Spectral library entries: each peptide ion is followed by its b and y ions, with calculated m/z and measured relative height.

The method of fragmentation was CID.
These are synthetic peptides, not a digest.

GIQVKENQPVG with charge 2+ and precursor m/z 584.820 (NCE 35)
272.160 = 24.0 = y(3)
299.171 = 6.0 = b(3)
385.214 = 2.0 = b(7)²⁺
386.203 = 3.0 = y(7)²⁺
398.240 = 7.0 = b(4)
400.219 = 4.0 = y(4)
449.243 = 4.0 = b(8)²⁺
497.769 = 8.0 = b(9)²⁺
499.767 = 14.0 = y(9)²⁺
514.262 = 6.0 = y(5)
526.335 = 5.0 = b(5)
547.304 = 100.0 = b(10)²⁺
556.309 = 11.0 = y(10)²⁺
643.305 = 4.0 = y(6)
655.377 = 3.0 = b(6)
769.420 = 6.0 = b(7)
771.400 = 11.0 = y(7)
870.468 = 8.0 = y(8)
897.479 = 43.0 = b(8)
998.527 = 1.0 = y(9)

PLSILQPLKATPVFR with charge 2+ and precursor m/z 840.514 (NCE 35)
298.176 = 4.5 = b(3)
409.748 = 2.3 = y(7)²⁺
411.260 = 6.8 = b(4)
514.816 = 4.5 = y(9)²⁺
518.309 = 8.0 = y(4)
524.344 = 6.8 = b(5)
619.356 = 8.0 = y(5)
635.388 = 6.8 = y(11)²⁺
652.403 = 14.8 = b(6)
690.393 = 13.6 = y(6)
691.930 = 9.1 = y(12)²⁺
735.446 = 21.6 = y(13)²⁺
791.988 = 4.5 = y(14)²⁺
818.488 = 11.4 = y(7)
931.572 = 3.4 = y(8)
990.635 = 2.3 = b(9)
1028.625 = 100.0 = y(9)
1061.672 = 2.3 = b(10)
1156.684 = 26.1 = y(10)
1162.719 = 4.5 = b(11)
1269.768 = 11.4 = y(11)
1469.884 = 1.1 = y(13)
1505.909 = 2.3 = b(14)

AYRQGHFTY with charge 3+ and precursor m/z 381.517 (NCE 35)
182.081 = 16.0 = y(1)
235.108 = 2.0 = b(2)
283.129 = 1.0 = y(2)
357.178 = 2.0 = b(6)²⁺
430.712 = 6.0 = b(7)²⁺
454.722 = 10.0 = y(7)²⁺
481.236 = 100.0 = b(8)²⁺
536.254 = 7.0 = y(8)²⁺

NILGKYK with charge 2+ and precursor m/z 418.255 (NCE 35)
228.134 = 22.0 = b(2)
310.176 = 2.0 = y(2)
341.218 = 10.0 = b(3)
361.234 = 3.0 = y(6)²⁺
495.293 = 28.0 = y(4)
608.377 = 100.0 = y(5)
689.398 = 2.0 = b(6)

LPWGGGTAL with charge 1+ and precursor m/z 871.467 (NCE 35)
397.223 = 11.0 = b(3)
418.230 = 2.0 = y(5)
454.245 = 9.0 = b(4)
475.251 = 5.0 = y(6)
511.266 = 13.0 = b(5)
568.288 = 10.0 = b(6)
661.330 = 35.0 = y(7)
669.336 = 26.0 = b(7)
740.373 = 100.0 = b(8)
758.383 = 56.0 = y(8)

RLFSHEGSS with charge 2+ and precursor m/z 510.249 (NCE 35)
193.082 = 4.0 = y(2)
270.192 = 2.0 = b(2)
321.180 = 26.0 = b(5)²⁺
379.146 = 11.0 = y(4)
385.701 = 75.0 = b(6)²⁺
414.212 = 94.0 = b(7)²⁺
417.261 = 10.0 = b(3)
432.198 = 3.0 = y(8)²⁺
457.728 = 100.0 = b(8)²⁺
504.293 = 10.0 = b(4)
516.205 = 2.0 = y(5)
603.237 = 5.0 = y(6)
641.352 = 74.0 = b(5)
750.305 = 4.0 = y(7)
770.394 = 17.0 = b(6)
827.416 = 5.0 = b(7)
863.389 = 3.0 = y(8)